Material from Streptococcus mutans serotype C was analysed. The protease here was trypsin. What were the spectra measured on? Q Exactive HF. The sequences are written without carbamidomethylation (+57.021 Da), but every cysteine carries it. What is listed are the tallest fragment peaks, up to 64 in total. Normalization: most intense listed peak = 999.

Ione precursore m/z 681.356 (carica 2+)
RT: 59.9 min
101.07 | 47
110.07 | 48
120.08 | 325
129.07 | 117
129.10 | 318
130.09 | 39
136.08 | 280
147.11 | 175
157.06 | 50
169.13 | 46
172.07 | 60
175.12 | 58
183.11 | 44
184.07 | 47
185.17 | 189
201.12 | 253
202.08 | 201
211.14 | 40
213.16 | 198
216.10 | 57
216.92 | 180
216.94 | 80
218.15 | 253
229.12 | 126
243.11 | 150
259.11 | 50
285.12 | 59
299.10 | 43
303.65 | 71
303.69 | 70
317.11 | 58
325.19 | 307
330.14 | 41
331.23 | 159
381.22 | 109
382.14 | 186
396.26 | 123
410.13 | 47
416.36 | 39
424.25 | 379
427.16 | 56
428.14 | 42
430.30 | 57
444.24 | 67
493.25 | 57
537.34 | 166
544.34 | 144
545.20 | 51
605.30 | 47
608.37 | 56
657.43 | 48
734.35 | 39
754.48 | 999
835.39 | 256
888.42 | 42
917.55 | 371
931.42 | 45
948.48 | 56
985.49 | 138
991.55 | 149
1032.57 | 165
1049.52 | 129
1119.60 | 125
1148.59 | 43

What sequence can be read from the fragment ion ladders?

With a charge of 2+, the precursor at m/z 681.356 amounts to 1360.697 Da as a neutral molecule.

The y ions, taken from the C-terminus, build up from water plus a proton (19.018):
y1 147.11: +128.09 = K
y2 218.15: +71.04 = A
y3 331.23: +113.08 = L/I
y4 430.30: +99.07 = V
y5 544.34: +114.04 = N
y6 657.43: +113.09 = L/I
y7 754.48: +97.05 = P
y8 917.55: +163.07 = Y
y9 1032.57: +115.02 = D
y10 1119.60: +87.03 = S
From the final y ion to the whole peptide (MH+): 242.10 = maybe N + Q; order not shown

b ions, from the N-terminus, starting at a proton (1.007):
b? 129.07: +128.06 = maybe Q, or A + G; order not shown
b? 243.11: +114.04 = N
b? 330.14: +87.03 = S

Result: [128.06]NSDYPLNVLAK, incomplete where a mass is shown. I and L are not distinguished.

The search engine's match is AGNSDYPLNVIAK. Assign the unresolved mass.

Gap 128.06 -> AG (128.059)
Calculated mass 1360.699 Da; observed 1360.697 Da.

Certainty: confident
Labelled peaks:
mz,ion
147.11,y1
218.15,y2
331.23,y3
430.30,y4
544.34,y5
657.43,y6
754.48,y7
917.55,y8
1032.57,y9
1119.60,y10
129.07,b2
243.11,b3
330.14,b4
129.10,y1-18
130.09,y1-17
201.12,y2-17
427.16,b5-18
428.14,b5-17
101.07,a2
172.07,int GN
184.07,int NS-18
185.17,int VI-28
202.08,int NS
211.14,int PL
213.16,int VI
259.11,int GNS
299.10,int NSD-18
317.11,int NSD
325.19,int PLN
424.25,int PLNV
537.34,int PLNVI
608.37,int PLNVIA
136.08,immonium Y